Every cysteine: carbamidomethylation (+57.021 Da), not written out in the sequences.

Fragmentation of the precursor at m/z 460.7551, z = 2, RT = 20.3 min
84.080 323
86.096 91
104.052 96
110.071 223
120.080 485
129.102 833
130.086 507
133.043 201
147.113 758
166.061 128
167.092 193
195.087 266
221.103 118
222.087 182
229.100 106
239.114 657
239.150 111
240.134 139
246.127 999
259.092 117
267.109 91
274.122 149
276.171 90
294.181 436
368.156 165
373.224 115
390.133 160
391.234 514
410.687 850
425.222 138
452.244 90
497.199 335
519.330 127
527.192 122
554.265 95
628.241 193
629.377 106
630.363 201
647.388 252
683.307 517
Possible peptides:
- CIQKPFK (confidence 99%)
Calculated mass: 919.4950 Da
Precursor mass error: +0.7 ppm
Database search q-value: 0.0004
Neutral mass: 919.496 Da
Order not shown by the fragments: C1-I2
Fragment annotation: 84.080 imm. K-NH3, 86.096 imm. L/I, 120.080 imm. F, 129.102 y1-H2O, 130.086 y1-NH3, 133.043 a1, 147.113 y1, 246.127 a2, 274.122 b2, 276.171 y2-H2O, 294.181 y2, 373.224 y3-H2O, 391.234 y3, 452.244 precursor-NH3++, 519.330 y4, 630.363 y5-NH3, 647.388 y5

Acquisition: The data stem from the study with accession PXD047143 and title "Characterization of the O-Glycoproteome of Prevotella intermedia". Taxonomy: Prevotella intermedia ATCC 25611 = DSM 20706. Recorded for this sample: strain: ATCC 25611. Protease for the digest: trypsin. MS used: Orbitrap Fusion Lumos.